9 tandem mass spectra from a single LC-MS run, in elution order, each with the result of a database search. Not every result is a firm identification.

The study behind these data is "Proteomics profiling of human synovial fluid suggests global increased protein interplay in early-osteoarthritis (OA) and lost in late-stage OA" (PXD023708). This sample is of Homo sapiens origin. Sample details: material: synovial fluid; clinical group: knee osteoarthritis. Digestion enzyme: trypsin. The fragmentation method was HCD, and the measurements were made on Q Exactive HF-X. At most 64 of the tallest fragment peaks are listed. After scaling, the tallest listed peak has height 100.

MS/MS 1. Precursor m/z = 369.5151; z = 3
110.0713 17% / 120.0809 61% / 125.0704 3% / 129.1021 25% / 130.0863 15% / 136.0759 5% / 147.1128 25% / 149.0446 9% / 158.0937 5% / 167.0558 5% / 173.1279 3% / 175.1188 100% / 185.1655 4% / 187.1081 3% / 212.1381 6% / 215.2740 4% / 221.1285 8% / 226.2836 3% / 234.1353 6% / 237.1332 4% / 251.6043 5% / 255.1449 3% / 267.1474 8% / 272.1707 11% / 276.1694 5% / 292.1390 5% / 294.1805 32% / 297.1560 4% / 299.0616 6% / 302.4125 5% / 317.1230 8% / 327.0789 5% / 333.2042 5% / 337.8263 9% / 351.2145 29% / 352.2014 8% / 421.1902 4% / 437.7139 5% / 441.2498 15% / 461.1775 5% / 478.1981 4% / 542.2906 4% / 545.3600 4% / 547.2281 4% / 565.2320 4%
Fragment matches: {"147.1128": "y1 +K", "294.1805": "y2 +F", "441.2498": "y3 +F", "221.1285": "y3(2+)", "542.2906": "y4 +T", "421.1902": "b4", "478.1981": "b5 +G", "565.2320": "b6 +S", "129.1021": "y1-H2O", "130.0863": "y1-NH3", "276.1694": "y2-H2O", "317.1230": "b3-NH3", "461.1775": "b5-NH3", "547.2281": "b6-H2O", "237.1332": "VH internal", "110.0713": "immonium H", "120.0809": "immonium F"}
Best hit: N[-17.0265]VHSGSTFFK (70%)

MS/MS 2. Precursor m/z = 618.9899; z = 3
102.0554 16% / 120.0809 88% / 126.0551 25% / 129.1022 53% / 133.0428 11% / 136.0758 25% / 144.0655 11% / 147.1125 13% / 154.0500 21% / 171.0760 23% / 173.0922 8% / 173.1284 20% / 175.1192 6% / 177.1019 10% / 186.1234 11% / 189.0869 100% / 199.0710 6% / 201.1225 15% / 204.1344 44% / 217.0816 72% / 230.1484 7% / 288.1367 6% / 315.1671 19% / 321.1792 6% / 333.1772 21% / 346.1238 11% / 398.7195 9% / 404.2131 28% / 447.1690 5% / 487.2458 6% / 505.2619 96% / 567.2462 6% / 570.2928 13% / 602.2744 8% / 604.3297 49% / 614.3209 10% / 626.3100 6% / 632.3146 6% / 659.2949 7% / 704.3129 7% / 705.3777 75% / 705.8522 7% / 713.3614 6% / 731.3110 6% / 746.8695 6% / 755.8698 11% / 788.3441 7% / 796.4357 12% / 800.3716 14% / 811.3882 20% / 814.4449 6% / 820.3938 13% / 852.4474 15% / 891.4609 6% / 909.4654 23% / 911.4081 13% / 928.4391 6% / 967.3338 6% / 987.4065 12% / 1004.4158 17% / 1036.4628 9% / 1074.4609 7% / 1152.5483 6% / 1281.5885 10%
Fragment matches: {"147.1125": "y1 +K", "321.1792": "y3 +SS", "626.3100": "y6 +GTF", "800.3716": "y8 +SS", "928.4391": "y9 +Q", "614.3209": "b6", "814.4449": "b8 +VT", "129.1022": "y1-H2O", "911.4081": "y9-NH3", "796.4357": "b8-H2O", "398.7195": "b8-H2O(2+)", "120.0809": "immonium F"}
Best hit: TGK[+57.0215]AAQVTIQSSGTFSSK (35%)

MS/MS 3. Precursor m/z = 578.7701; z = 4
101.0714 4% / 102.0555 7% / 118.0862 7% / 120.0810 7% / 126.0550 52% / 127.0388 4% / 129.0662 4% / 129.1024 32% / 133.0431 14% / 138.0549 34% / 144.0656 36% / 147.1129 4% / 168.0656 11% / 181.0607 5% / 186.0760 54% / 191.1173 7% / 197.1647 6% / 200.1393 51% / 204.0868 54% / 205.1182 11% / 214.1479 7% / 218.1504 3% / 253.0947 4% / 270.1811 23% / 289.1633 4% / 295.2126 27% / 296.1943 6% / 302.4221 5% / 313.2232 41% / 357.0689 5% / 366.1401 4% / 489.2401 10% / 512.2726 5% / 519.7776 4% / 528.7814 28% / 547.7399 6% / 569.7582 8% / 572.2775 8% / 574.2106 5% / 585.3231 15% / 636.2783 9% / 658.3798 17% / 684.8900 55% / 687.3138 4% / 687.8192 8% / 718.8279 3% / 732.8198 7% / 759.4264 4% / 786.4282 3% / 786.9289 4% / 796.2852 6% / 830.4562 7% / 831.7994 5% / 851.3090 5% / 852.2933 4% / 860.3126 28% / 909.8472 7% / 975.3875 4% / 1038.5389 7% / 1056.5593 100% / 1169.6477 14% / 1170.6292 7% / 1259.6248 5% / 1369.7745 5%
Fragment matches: {"289.1633": "y2 +NR", "489.2401": "y4 +AE", "636.2783": "y5 +M[+15.9949]", "129.0662": "b1 +[+57.0215]-A", "732.8198": "b11(2+)", "572.2775": "y5-CH4SO", "101.0714": "a1", "102.0555": "immonium E", "120.0810": "immonium F", "133.0431": "immonium C(cam)"}
Best hit: [+57.0215]-AFQYHSKEQQC[+57.0215]VIM[+15.9949]AENR (20%); else AFQYHSK[+57.0215]EQQC[+57.0215]VIM[+15.9949]AENR (10%); else AFQYH[+57.0215]SKEQQC[+57.0215]VIM[+15.9949]AENR (5%)
Same sequence; the site is what is uncertain.

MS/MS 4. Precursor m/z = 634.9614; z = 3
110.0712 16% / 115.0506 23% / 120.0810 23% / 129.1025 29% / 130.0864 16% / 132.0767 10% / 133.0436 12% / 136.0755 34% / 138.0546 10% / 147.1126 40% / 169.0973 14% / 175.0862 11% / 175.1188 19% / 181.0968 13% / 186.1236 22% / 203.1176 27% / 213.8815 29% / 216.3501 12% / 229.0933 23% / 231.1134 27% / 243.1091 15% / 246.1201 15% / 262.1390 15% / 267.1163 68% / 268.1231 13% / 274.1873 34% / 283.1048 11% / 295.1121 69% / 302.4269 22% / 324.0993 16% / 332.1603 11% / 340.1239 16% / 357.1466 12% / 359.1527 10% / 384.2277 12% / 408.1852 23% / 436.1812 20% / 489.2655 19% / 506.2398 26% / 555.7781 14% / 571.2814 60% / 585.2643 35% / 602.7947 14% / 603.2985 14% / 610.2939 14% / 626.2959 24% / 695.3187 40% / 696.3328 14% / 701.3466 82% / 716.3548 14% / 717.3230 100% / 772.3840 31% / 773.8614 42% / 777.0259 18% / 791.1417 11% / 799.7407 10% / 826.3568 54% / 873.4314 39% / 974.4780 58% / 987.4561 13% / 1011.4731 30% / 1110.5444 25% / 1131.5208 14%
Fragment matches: {"147.1126": "y1 +K", "695.3187": "y7", "826.3568": "y8 +M", "1011.4731": "y9 +K[+57.0215]", "506.2398": "y9(2+)", "1110.5444": "y10 +V", "555.7781": "y10(2+)", "717.3230": "y12(2+) +YC[+57.0215]", "773.8614": "y13(2+) +L", "115.0506": "b2 +GG", "229.0933": "b3 +N", "357.1466": "b4 +Q", "129.1025": "y1-H2O", "130.0864": "y1-NH3", "340.1239": "b4-NH3", "133.0436": "immonium C(cam)", "136.0755": "immonium Y"}
Best hit: GGNQLYC[+57.0215]VK[+57.0215]MGSSTSEK (75%)

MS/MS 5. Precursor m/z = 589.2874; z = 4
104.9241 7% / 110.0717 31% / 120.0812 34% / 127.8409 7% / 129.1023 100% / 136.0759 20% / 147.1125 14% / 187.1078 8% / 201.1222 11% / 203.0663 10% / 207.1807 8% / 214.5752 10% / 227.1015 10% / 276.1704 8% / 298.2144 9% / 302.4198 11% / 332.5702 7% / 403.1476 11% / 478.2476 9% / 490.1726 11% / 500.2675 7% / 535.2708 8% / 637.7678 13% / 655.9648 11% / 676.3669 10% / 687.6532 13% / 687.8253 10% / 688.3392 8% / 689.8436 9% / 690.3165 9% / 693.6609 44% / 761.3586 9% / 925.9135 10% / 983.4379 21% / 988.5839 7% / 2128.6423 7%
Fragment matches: {"147.1125": "y1 +K", "535.2708": "y4 +HGH[+57.0215]", "500.2675": "y8(2+)", "689.8436": "y12(2+)", "925.9135": "y16(2+)", "983.4379": "y17(2+) +D", "655.9648": "y17(3+)", "693.6609": "y18(3+) +L", "276.1704": "b2 +FK", "129.1023": "y1-H2O", "110.0717": "immonium H", "120.0812": "immonium F"}
Best hit: FKLDDDLEHQGGHVLDHGH[+57.0215]K (10%); else FKLDDDLEHQGGHVLDH[+57.0215]GHK (10%); else FKLDDDLEHQGGH[+57.0215]VLDHGHK (5%); else FKLDDDLEH[+57.0215]QGGHVLDHGHK (5%)
Same sequence; the site is what is uncertain.

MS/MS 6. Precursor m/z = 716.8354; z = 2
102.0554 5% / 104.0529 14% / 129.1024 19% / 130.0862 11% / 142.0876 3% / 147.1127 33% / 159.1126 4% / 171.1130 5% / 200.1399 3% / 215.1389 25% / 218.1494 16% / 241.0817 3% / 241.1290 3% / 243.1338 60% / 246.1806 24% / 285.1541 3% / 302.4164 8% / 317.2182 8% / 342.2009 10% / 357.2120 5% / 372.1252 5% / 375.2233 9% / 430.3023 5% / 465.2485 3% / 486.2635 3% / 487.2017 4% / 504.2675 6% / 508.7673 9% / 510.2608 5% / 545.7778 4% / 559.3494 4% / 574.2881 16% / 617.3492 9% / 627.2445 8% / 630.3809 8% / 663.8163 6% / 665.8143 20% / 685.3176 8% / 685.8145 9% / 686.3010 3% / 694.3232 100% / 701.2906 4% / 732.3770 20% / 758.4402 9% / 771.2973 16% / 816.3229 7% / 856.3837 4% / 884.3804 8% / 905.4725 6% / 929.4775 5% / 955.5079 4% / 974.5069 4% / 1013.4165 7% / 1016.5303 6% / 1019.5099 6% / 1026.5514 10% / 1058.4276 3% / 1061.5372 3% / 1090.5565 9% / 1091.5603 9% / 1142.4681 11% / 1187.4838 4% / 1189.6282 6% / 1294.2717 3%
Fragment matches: {"147.1127": "y1 +K", "246.1806": "y2 +V", "375.2233": "y3 +E", "1187.4838": "b10", "129.1024": "y1-H2O", "130.0862": "y1-NH3", "357.2120": "y3-H2O", "102.0554": "immonium E", "104.0529": "immonium M"}
Best hit: DPEK[+57.0215]PEASM[+15.9949]EVK (20%); else [+57.0215]-DPEKPEASM[+15.9949]EVK (5%)
Same sequence; the site is what is uncertain.

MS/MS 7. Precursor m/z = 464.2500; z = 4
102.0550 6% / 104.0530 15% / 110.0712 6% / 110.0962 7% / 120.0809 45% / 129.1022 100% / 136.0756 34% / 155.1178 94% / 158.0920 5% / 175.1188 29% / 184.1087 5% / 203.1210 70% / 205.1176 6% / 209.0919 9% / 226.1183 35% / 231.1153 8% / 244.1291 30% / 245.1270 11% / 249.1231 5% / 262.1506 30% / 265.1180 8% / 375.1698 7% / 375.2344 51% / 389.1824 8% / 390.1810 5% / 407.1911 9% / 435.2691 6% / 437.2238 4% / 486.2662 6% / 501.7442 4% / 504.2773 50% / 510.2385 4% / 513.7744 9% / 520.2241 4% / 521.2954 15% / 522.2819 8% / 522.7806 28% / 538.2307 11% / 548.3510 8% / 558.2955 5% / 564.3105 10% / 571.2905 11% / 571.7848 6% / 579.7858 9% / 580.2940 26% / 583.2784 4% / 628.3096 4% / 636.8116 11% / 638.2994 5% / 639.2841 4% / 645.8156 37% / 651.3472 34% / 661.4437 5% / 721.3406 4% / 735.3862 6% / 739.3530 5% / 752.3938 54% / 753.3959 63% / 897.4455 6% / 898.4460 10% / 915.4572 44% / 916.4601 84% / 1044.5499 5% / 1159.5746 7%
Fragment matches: {"175.1188": "y1 +R", "435.2691": "y3 +FL", "548.3510": "y4 +L", "661.4437": "y5 +L", "521.2954": "y13(3+)", "564.3105": "y14(3+) +E", "158.0920": "y1-NH3", "265.1180": "a2", "102.0550": "immonium E", "110.0712": "immonium H", "120.0809": "immonium F", "136.0756": "immonium Y"}
Best hit: YEGGREHVAH[+57.0215]LLFLR (15%); else YEGGREH[+57.0215]VAHLLFLR (15%); else [+57.0215]-YEGGREHVAHLLFLR (5%)
Same sequence; the site is what is uncertain.

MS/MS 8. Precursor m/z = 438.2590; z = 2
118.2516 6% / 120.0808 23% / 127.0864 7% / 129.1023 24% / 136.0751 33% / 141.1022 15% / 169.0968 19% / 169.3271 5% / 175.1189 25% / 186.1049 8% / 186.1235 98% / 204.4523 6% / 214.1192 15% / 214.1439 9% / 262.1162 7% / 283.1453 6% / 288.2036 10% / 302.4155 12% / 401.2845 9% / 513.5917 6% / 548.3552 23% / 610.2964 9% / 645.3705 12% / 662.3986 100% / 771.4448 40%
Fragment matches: {"175.1189": "y1 +R", "288.2036": "y2 +L", "401.2845": "y3 +L", "548.3552": "y4 +F", "662.3986": "y5 +N", "214.1192": "b2 +NV", "645.3705": "y5-NH3", "186.1235": "a2", "262.1162": "NF internal", "120.0808": "immonium F"}
Best hit: NVNFLLR (99%)
Bonds covered: 5 of 6
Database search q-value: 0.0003

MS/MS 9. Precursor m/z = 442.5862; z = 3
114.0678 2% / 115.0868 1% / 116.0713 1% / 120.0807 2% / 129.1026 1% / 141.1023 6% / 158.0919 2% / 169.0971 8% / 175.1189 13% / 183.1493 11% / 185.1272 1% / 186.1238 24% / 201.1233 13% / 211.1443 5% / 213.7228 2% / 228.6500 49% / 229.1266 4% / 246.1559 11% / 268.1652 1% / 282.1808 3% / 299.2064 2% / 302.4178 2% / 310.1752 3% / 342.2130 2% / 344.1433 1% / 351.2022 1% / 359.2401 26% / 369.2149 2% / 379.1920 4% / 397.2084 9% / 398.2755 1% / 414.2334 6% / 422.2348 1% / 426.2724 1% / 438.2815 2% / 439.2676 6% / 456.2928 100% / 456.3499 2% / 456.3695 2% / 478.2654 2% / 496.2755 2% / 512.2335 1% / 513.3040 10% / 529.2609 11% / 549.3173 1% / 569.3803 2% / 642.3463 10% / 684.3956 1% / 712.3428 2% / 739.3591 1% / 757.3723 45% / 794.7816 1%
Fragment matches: {"175.1189": "y1 +R", "246.1559": "y2 +A", "359.2401": "y3 +L", "456.2928": "y4 +P", "228.6500": "y4(2+)", "569.3803": "y5 +I", "549.3173": "y9(2+)", "414.2334": "b3 +DLK[+57.0215]", "513.3040": "b4 +V", "642.3463": "b5 +E", "757.3723": "b6 +D", "379.1920": "b6(2+)", "158.0919": "y1-NH3", "229.1266": "y2-NH3", "342.2130": "y3-NH3", "438.2815": "y4-H2O", "439.2676": "y4-NH3", "397.2084": "b3-NH3", "496.2755": "b4-NH3", "739.3591": "b6-H2O", "201.1233": "a2", "183.1493": "IP-CO internal", "185.1272": "LA internal", "211.1443": "IP internal", "282.1808": "PLA internal", "299.2064": "LK[+57.0215] internal", "344.1433": "VED internal", "398.2755": "LK[+57.0215]V internal", "529.2609": "K[+57.0215]VED internal"}
Best hit: DLK[+57.0215]VEDIPLAR (70%); else [+57.0215]-DLKVEDIPLAR (5%)
Same sequence; the site is what is uncertain.